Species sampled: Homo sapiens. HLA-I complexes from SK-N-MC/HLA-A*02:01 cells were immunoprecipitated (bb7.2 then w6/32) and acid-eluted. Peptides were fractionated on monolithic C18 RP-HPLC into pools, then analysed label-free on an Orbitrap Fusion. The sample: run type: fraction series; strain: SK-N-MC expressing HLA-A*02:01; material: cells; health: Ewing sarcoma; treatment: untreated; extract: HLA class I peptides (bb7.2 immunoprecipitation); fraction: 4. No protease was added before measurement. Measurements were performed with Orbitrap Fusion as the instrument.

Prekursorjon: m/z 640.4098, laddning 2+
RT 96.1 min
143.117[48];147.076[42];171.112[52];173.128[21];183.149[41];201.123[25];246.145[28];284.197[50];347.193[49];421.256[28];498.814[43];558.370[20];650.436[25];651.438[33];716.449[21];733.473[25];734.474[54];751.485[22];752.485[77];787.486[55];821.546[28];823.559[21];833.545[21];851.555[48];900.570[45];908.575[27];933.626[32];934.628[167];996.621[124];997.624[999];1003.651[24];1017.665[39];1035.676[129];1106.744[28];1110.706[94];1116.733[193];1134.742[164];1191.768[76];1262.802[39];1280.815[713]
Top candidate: GLLPIARVLTVGA
Confidence: 90%
Could also be: none
Modifications: none
Elemental formula: C59H106N16O15
Theoretical neutral mass: 1278.8024 Da
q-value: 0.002
Protein's organism: Homo sapiens
Precursor neutral mass: 1278.805 Da
Order taken from the database: G1-L2, P4-L9, G12-A13
Peak identities: 143.117 is a2 | 147.076 is y2 | 171.112 is b2 | 246.145 is y3 | 284.197 is b3 | 347.193 is y4 | 498.814 is y10(2+) | 558.370 is b11-H2O(2+) | 933.626 is b9 | 996.621 is y10